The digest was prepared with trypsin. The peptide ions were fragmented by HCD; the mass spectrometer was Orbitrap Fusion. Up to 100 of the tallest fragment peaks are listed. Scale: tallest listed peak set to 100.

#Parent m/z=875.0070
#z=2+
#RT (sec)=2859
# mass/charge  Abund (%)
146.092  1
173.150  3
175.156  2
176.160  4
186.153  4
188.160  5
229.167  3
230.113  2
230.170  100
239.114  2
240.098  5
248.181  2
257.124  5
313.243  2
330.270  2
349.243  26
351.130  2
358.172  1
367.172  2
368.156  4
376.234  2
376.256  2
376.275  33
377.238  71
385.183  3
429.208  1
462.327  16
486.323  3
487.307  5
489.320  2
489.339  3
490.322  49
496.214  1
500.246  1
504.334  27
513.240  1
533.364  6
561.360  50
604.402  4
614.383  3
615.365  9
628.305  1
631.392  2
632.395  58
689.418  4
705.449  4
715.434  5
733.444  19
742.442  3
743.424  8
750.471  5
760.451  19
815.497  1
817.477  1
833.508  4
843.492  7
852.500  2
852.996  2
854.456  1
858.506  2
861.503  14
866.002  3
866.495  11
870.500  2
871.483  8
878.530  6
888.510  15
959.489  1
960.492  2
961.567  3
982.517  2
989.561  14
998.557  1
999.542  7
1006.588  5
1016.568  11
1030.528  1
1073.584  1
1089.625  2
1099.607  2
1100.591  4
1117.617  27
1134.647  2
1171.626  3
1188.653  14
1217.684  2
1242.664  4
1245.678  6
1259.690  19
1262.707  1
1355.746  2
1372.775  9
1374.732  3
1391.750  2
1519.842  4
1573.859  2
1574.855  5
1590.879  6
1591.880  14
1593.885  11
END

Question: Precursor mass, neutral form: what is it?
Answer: By the relation M = (m/z − 1.00728) × 2, M is 1747.999 Da.

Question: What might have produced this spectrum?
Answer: [TMT6plex]-FIAATQQQQQK[TMT6plex] - 99%

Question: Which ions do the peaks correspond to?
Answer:
intact tag 230.17
b1 377.24
b4 632.40
b3 561.36
b2 490.32
y1 376.28
y2 504.33
b8 1117.62
a1 349.24
y4 760.45
y9 1259.69
b5 733.44
a2 462.33
y5 888.51
b6 861.50
y8 1188.65
b7 989.56
precursor-NH3++ 866.50
y6 1016.57
y10 1372.78
y3-NH3 615.37
y4-NH3 743.42
y5-NH3 871.48
y6-NH3 999.54
b6-H2O 843.49
b9 1245.68
a3 533.36
b5-H2O 715.43
internal QQ 257.12
y2-NH3 487.31
a4 604.40
a6 833.51
b8-NH3 1100.59
a5 705.45
y9-NH3 1242.66
a7 961.57
y8-NH3 1171.63
precursor-H2O++ 866.00
internal QQQ 385.18
b4-H2O 614.38
y4-H2O 742.44
y2-H2O 486.32
internal TQ 230.11
a8 1089.63
b8-H2O 1099.61
a9 1217.68
internal TQQ 358.17
internal ATQQ 429.21
internal QQQQ 513.24

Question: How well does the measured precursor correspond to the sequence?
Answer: theoretical_mz=875.0066; error=+0.4 ppm.